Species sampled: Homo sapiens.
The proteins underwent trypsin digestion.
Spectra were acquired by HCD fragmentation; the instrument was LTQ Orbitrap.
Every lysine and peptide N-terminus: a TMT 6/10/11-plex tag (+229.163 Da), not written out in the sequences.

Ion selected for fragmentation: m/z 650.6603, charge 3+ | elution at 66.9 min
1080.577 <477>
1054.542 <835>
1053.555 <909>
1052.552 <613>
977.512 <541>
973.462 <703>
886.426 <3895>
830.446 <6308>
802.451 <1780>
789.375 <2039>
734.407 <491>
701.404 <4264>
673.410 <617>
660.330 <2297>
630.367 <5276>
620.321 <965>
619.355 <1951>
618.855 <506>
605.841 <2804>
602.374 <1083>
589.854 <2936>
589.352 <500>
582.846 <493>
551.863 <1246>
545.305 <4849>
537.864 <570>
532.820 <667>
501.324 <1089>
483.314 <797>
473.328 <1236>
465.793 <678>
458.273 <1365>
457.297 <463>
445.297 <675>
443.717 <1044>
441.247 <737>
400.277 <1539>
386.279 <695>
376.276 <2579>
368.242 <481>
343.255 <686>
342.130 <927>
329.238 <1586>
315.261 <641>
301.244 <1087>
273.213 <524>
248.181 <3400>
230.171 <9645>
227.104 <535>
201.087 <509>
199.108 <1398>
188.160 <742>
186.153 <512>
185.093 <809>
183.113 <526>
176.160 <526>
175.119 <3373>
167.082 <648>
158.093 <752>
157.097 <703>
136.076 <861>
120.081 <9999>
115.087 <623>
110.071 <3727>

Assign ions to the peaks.
y1 175.119, y4 458.273, y5 545.305, y6 660.330, y7 789.375, y8 886.426, y8^2 443.717, y9 973.462, b1 329.238, b2 400.277, b3 501.324, b4 630.367, b5 701.404, b6 830.446, b7 977.512, y1-NH3 158.093, y4-NH3 441.247, b3-H2O 483.314, a1 301.244, a3 473.328, a4 602.374, a5 673.410, a6 802.451, internal SP-CO 157.097, internal SP-H2O 167.082, internal SP 185.093, internal PE-CO 199.108, internal EA 201.087, internal PE 227.104, internal PED 342.130, imm(F) 120.081, cleaved tag 230.171

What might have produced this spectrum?
VATEAEFSPEDSPSVR
Confidence: 0.99